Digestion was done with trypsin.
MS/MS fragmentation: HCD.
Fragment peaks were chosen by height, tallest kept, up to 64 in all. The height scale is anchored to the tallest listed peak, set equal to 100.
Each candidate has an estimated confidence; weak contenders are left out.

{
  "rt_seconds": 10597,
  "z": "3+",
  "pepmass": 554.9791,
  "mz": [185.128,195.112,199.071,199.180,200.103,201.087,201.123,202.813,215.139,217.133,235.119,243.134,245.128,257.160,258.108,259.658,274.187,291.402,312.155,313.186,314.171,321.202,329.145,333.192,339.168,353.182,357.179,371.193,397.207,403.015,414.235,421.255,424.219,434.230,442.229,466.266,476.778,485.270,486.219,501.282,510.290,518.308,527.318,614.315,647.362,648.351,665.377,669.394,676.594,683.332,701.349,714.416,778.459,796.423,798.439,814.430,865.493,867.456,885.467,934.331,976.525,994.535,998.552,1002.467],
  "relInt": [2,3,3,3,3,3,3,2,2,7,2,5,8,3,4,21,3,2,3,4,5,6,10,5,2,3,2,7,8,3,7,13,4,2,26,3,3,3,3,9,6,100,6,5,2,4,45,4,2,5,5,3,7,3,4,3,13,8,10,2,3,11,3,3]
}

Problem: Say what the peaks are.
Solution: 274.187: y2; 421.255: y3; 518.308: y4; 259.658: y4 2+; 665.377: y5; 333.192: y5 2+; 778.459: y6; 865.493: y7; 994.535: y8; 185.128: b2; 669.394: b6; 798.439: b7; 885.467: b8; 998.552: b9; 257.160: y2-NH3; 501.282: y4-NH3; 648.351: y5-NH3; 976.525: y8-H2O; 867.456: b8-H2O; 434.230: b8-H2O 2+; 201.123: internal SL; 215.139: internal EL-CO; 217.133: internal FP-CO; 243.134: internal EL; 245.128: internal FP; 339.168: internal NEL-H2O; 357.179: internal NEL; 485.270: internal IKNE; 486.219: internal NELE

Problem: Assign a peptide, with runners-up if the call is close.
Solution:
* AIKNELESLFPFVR	very strong

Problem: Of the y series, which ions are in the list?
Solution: y2, y3, y4, y5, y6, y7 and y8.